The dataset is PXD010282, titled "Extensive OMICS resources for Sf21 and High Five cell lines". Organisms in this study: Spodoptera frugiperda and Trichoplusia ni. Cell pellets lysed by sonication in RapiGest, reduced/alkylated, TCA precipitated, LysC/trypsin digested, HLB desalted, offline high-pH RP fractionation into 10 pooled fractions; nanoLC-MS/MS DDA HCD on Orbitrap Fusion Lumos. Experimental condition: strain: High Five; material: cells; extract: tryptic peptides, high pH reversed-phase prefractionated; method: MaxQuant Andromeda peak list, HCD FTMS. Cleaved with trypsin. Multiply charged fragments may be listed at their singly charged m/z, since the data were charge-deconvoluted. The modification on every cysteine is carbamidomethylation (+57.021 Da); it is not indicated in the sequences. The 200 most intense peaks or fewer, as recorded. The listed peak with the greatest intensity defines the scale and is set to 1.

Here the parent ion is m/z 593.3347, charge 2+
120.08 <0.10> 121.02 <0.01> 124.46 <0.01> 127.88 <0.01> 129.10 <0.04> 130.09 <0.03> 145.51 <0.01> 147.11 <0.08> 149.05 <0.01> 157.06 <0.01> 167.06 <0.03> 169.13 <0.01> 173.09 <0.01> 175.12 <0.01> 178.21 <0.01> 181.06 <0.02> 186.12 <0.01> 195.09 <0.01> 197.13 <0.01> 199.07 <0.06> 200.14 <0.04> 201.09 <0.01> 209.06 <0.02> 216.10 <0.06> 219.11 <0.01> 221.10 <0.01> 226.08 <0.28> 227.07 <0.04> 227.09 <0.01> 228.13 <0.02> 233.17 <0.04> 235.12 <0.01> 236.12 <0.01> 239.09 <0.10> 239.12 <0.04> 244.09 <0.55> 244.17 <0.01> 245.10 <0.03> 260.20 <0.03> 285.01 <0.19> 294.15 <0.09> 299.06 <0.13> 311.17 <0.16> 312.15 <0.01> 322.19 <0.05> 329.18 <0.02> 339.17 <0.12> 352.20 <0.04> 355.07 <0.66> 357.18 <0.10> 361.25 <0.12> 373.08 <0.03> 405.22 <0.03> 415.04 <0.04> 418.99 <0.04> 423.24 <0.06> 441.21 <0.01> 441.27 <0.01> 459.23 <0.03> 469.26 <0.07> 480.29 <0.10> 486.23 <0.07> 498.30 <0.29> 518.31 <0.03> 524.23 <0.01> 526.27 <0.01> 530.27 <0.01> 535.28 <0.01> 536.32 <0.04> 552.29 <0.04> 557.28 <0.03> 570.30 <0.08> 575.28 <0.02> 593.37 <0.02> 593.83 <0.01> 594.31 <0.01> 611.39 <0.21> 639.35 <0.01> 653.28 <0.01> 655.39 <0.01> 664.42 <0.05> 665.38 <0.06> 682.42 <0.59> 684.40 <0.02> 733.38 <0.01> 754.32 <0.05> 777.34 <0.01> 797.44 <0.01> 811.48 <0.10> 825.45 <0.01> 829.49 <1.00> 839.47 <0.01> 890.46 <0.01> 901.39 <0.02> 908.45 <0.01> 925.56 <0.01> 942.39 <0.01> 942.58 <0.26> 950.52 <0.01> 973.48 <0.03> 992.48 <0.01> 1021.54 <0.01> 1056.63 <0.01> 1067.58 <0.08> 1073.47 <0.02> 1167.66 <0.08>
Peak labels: y1 +K (147.11) | y2 +L (260.20) | y3 +T (361.25) | y4 +H (498.30) | y5 +I (611.39) | y6 +A (682.42) | y7 +F (829.49) | y8 +I (942.58) | y9 +N (1056.63) | b2 +EN (244.09) | b3 +I (357.18) | b5 +FA (575.28) | y1-H2O (129.10) | y1-NH3 (130.09) | y4-H2O (480.29) | y6-H2O (664.42) | y7-H2O (811.48) | b2-H2O (226.08) | b2-NH3 (227.07) | b3-H2O (339.17) | b4-H2O (486.23) | b5-H2O (557.28) | b9-H2O (1021.54) | a2 (216.10) | a3 (329.18) | internal-NI-CO (200.14) | internal-FA (219.11) | internal-HT-H2O (221.10) | internal-NI (228.13) | internal-HT (239.12) | internal-AIH (322.19) | internal-IHT (352.20) | internal-AIHT (423.24) | Imm-F (120.08) | b2-H2O M+1 (227.09) | b2 M+1 (245.10)
Interpretation: ENIFAIHTLK (0.99)
Modified residues: none
Molecular formula: C55H88N14O15
Monoisotopic mass: 1184.6554 Da
Mass error: -0.4 ppm
Matched intensity: 63%
Precursor neutral mass: 1184.655 Da
Residues whose order the peaks leave open: none